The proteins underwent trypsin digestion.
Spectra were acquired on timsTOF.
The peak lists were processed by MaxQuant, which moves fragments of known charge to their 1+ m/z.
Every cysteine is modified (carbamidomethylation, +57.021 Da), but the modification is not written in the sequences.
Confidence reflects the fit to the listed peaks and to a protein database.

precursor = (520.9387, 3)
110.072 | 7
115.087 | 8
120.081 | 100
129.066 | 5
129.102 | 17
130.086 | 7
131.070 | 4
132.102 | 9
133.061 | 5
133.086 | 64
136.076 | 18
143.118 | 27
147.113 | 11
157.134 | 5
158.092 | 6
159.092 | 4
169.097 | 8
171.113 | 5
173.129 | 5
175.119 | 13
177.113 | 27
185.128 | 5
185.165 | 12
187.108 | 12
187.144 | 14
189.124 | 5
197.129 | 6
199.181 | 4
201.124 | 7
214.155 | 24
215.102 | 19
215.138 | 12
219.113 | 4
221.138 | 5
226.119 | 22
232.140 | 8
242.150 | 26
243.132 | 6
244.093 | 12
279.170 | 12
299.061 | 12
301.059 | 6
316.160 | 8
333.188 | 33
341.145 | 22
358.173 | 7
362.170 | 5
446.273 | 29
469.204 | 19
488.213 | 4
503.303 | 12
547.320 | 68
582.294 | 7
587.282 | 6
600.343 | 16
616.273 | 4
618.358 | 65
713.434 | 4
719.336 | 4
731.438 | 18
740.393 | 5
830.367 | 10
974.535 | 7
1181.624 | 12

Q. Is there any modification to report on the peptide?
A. No, none.

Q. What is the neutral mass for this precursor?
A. 1559.794 Da = 3 × (m/z − 1.00728).

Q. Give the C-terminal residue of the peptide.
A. Arginine, i.e. R.

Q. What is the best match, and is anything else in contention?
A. VDFPQDQLATLTGR
Confidence: 99%
Alternative assignments: none in contention

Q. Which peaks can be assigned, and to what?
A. 120.081 is imm(F); 157.134 is internal LA-CO; 158.092 is y1-NH3; 175.119 is y1; 185.128 is internal LA; 187.108 is a2; 187.144 is internal TL-CO; 197.129 is internal TL-H2O; 214.155 is internal QL-CO; 215.102 is b2; 215.138 is internal TL; 226.119 is internal PQ; 232.140 is y2; 242.150 is internal QL; 244.093 is internal QD; 316.160 is y3-NH3; 333.188 is y3; 341.145 is internal PQD; 362.170 is b3; 446.273 is y4; 469.204 is internal PQDQ; 488.213 is internal DFPQ; 547.320 is y5; 587.282 is b5; 600.343 is y6-H2O; 618.358 is y6; 713.434 is y7-H2O; 731.438 is y7; 830.367 is b7; 974.535 is y9; 1181.624 is y11-H2O

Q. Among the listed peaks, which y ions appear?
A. y1, y2, y3, y4, y5, y6, y7 and y9.

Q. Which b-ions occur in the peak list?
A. b2, b3, b5 and b7.